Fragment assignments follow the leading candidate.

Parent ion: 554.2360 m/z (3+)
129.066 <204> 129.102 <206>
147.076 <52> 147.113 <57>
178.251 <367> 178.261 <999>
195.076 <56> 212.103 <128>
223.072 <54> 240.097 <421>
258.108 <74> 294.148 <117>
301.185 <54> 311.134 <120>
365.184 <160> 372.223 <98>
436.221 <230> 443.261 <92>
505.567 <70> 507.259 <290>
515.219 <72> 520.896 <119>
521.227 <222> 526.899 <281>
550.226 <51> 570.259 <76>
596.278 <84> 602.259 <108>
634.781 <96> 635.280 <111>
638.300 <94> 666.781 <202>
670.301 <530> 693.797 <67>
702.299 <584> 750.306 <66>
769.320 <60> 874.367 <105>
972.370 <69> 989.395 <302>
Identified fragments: {"y1 +K": 147.113, "y4 +SAM": 436.221, "y5 +A": 507.259, "y7 +DM[Oxidation]": 769.320, "y10++ +RYD": 602.259, "y11++ +E": 666.781, "y12++ +A": 702.299, "b2 +EQ": 258.108, "y1-H2O": 129.102, "y10-CH4SO++": 570.259, "y11-CH4SO++": 634.781, "y12-CH4SO++": 670.301, "b2-H2O": 240.097, "b3-H2O": 311.134, "b5-H2O": 596.278, "b7-H2O": 874.367, "b8-H2O": 989.395, "internal-RYDD": 550.226, "y11-CH4SO++ iso1": 635.280}
Likeliest peptide: EQAERYDDM[Oxidation]ASAMK
Estimated confidence: leaning
Runners-up: EQAERYDDMASAM[Oxidation]K, doubtful
Observed mass: 1659.686 Da

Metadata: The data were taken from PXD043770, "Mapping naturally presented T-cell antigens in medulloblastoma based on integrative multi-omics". The sample was sourced from Homo sapiens. Recorded for this sample: material: brain tumor tissue; clinical group: medulloblastoma; extract: HLA class II immunoprecipitation (Tü39 and L243). Protease digestion: not performed. Acquired on Orbitrap Fusion Lumos with HCD.